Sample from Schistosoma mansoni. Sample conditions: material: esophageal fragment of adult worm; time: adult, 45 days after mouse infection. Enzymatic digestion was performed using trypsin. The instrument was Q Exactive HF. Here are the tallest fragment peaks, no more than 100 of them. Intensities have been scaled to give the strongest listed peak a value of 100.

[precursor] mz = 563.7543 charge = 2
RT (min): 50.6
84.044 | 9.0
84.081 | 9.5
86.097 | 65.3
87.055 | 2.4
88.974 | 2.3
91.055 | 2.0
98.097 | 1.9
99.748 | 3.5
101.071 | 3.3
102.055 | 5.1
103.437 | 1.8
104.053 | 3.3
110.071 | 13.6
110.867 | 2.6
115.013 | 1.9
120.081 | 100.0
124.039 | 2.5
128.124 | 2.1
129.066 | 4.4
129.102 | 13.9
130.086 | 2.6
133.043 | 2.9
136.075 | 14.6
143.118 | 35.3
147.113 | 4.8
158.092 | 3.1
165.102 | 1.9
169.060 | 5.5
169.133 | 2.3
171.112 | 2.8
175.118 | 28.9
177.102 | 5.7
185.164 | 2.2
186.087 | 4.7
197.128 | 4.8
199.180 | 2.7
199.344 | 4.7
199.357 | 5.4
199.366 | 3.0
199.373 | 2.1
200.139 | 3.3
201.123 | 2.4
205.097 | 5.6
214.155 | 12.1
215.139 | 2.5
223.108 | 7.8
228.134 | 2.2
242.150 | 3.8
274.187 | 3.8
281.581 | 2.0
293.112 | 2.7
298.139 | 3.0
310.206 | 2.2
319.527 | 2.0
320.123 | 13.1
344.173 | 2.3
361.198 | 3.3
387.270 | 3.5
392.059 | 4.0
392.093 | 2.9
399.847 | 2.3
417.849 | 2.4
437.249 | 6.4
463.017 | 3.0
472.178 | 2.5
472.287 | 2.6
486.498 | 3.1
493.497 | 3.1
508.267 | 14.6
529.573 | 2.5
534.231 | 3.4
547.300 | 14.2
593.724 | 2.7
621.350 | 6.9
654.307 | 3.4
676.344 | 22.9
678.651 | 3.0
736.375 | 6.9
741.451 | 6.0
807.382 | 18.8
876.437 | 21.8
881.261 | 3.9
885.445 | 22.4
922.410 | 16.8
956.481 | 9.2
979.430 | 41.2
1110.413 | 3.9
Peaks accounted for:
84.044 immonium E-H2O
86.097 immonium L/I
102.055 immonium E
104.053 immonium M
120.081 immonium F
133.043 immonium C(cam)
158.092 y1-NH3
175.118 y1
177.102 a2
205.097 b2
274.187 y2
320.123 b3
387.270 y3
547.300 y4
676.344 y5
807.382 y6
922.410 y7
979.430 y8
Possible sequences:
  FGDMEC[+57.0215]LVR [high, 99%]
Modified residues: carbamidomethylation on C6 | Chemical formula: C47H75N13O15S2 | Mass error: -0.6 ppm | Bond coverage: 8 of 8 | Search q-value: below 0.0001 | Neutral mass: 1125.494 Da